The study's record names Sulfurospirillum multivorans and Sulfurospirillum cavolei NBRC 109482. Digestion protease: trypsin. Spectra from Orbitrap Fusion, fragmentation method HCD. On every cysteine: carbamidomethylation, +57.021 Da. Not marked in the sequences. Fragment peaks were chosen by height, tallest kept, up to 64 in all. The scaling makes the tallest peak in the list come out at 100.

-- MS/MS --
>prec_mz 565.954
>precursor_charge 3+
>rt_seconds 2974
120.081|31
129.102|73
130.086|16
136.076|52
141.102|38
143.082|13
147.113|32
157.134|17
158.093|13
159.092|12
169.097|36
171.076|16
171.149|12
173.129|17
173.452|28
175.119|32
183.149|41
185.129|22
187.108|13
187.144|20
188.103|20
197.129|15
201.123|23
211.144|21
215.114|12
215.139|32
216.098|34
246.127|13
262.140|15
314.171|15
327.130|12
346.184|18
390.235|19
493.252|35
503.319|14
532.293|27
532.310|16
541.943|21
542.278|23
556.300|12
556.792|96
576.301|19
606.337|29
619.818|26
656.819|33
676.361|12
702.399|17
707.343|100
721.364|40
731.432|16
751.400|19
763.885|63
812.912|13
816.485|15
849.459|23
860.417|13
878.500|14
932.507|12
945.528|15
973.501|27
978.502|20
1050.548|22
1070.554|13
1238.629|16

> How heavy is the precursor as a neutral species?
A neutral mass of 1694.840 Da follows from (m/z − 1.00728) × 3.

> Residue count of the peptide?
The peptide has 15 residues.

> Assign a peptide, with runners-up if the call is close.
NTEISTGDFDLIKDK - 0.99

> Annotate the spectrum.
mz,ion
147.113,y1 +K
262.140,y2 +D
390.235,y3 +K
503.319,y4 +I
731.432,y6 +DL
878.500,y7 +F
1050.548,y9 +GD
576.301,y10++ +T
1238.629,y11 +S
619.818,y11++
676.361,y12++ +I
216.098,b2 +NT
129.102,y1-H2O
130.086,y1-NH3
187.108,y3-NH3++
327.130,b3-H2O
188.103,a2
120.081,Imm-F

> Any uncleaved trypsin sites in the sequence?
1 left uncut: after K13.

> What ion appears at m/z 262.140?
m/z: 262.140 | Ion: y2 | Description: the last 2 residues (DK), charge 1+

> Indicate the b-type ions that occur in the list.
b2.

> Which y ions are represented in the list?
y1, y2, y3, y4, y6, y7, y9, y10, y11 and y12.